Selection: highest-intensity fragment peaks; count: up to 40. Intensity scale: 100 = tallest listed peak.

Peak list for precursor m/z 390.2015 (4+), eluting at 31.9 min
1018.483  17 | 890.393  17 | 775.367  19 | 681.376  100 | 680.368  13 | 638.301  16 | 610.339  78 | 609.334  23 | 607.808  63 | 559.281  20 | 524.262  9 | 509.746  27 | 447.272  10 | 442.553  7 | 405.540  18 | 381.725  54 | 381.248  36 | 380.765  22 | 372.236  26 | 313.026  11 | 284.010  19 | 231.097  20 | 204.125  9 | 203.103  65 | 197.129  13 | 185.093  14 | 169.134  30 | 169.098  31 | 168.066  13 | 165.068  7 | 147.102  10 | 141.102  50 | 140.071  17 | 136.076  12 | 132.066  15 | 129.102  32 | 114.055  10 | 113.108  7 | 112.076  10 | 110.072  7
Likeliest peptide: LTEPVKDHNWRY (prob. 0.99)
PTMs: none | Chemical formula: C71H104N20O20 | Calculated mass: 1556.7736 Da | Mass error: +2.1 ppm | Cleavages seen: 7 of 11 | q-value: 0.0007 | Protein match: Tripartite motif-containing protein 16 (TRIM16, O95361) | Location: 119-130
Interpreted peaks: y9++ (607.808); y7++ (509.746); y8++ (559.281); y5 (775.367); y9+++ (405.540); y6 (890.393); y7 (1018.483); y4 (638.301); b2-H2O (197.129); immonium Y (136.076); y3 (524.262); immonium H (110.072)

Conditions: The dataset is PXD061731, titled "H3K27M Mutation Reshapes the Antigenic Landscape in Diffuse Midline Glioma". Biological source: Homo sapiens. The study asks how the H3K27M histone mutation shapes HLA class I peptide presentation in paediatric diffuse midline glioma. Patient-derived H3K27M-mutant cell lines and isogenic lines with the mutant allele knocked out were profiled by immunopeptidomics, basal and after IFN-gamma stimulation. This subset holds the untreated BT245 parental and knockout samples, each as two acetonitrile fraction pools. Sample conditions: strain: BT245; material: cells; genotype: H3K27M knockout (mutant H3F3A allele disrupted); health: diffuse midline glioma, H3K27-altered; treatment: untreated; medium: tumour stem medium; extract: HLA class I immunoprecipitation (W6/32). These peptides were analyzed without prior protease digestion. For these measurements the instrument was Orbitrap Exploris 480 and fragmentation was done by HCD.